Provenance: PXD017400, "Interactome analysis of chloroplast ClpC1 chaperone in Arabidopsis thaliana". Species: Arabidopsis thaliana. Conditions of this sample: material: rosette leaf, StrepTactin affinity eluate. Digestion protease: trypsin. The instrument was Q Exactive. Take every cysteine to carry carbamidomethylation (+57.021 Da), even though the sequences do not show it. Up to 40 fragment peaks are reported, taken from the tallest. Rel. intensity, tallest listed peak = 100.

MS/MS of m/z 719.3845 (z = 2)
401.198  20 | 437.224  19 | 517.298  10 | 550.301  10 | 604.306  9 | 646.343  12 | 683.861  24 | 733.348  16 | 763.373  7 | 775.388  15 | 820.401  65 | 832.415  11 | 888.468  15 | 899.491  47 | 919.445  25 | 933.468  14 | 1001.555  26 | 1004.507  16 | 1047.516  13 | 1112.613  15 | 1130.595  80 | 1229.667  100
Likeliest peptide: AHVELLEEQLEK
ID confidence: 0.99
Elemental formula: C63H104N16O22
Calculated monoisotopic mass: 1436.7511 Da
Error: +2.3 ppm
Matched intensity: 51%
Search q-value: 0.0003
Interpreted peaks:
1229.667: y10
1130.595: y9
1001.555: y8
683.861: y11(2+)
888.468: y7
775.388: y6
646.343: y5
550.301: b5
517.298: y4
Probable co-eluting peptide: DFEQSVEAQETR, charge 2, m/z 719.83; its peaks: y5 604.306, y6 733.348, y7 832.415, y8 919.445, y9 1047.516